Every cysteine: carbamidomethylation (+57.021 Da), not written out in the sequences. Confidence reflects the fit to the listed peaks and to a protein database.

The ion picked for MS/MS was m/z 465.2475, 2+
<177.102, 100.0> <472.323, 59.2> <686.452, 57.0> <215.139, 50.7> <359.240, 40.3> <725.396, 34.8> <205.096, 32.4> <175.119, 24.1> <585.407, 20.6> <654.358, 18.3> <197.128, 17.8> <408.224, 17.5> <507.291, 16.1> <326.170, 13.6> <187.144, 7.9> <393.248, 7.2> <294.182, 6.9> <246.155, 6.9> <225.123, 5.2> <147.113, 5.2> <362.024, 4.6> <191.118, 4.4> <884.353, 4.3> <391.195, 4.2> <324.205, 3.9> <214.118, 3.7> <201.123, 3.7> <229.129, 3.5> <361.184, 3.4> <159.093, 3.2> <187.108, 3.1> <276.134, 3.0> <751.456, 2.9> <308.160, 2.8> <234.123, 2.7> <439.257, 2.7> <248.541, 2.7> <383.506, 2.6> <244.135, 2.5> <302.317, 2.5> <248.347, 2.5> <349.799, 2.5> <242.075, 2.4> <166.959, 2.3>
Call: GFAFVNFK
Match confidence: 99%
Calculated mass: 928.4807 Da
Precursor mass error: -0.3 ppm
Bond coverage: 6 of 7
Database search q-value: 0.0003
Source protein: RRM domain-containing protein (rbm-34, Q95QL3)
Residues: 289-296
Precursor neutral mass: 928.480 Da
Order not shown by the fragments: G1-F2
Peak assignments: 147.113 = y1 +K; 294.182 = y2 +F; 408.224 = y3 +N; 507.291 = y4 +V; 654.358 = y5 +F; 725.396 = y6 +A; 205.096 = b2 +GF; 276.134 = b3 +A; 391.195 = y3-NH3; 177.102 = a2; 361.184 = int. FVN

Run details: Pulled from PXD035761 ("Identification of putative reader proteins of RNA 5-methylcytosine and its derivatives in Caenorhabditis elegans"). The sample was sourced from Caenorhabditis elegans. Sample details: material: whole worm lysate, RNA bait pulldown; time: gravid adult; medium: NGM plates with E. coli HB101. The digestion used trypsin. These spectra were measured on Q Exactive. Peaks come from MaxQuant's processed lists, in which most multiply charged fragments are given as 1+.